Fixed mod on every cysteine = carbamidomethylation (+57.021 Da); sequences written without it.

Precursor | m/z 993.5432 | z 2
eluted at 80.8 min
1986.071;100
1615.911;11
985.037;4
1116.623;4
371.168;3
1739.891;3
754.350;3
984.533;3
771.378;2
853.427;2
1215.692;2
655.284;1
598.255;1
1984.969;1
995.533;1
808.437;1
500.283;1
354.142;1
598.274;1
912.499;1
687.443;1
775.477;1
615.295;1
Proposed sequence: QGGQPFGVVGGDLSLQTVVK [strong, 90%]
Modified residues: none
Molecular formula: C88H144N24O28
Monoisotopic mass: 1985.0582 Da
Backbone bonds with an ion: 5 of 19
Measured neutral mass: 1985.072 Da
Peak identities:
687.443 → y6
1116.623 → y11
1215.692 → y12 +V
1615.911 → y16
371.168 → b4
615.295 → b6 +PF
771.378 → b8 +GV
354.142 → b4-NH3
598.255 → b6-NH3
655.284 → b7-NH3
754.350 → b8-NH3
853.427 → b9-NH3
984.533 → parent-H2O^2
985.037 → parent-NH3^2
1986.071 → parent

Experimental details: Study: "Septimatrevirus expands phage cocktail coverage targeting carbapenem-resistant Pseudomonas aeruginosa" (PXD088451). Cleaved with trypsin. Acquisition instrument: timsTOF HT.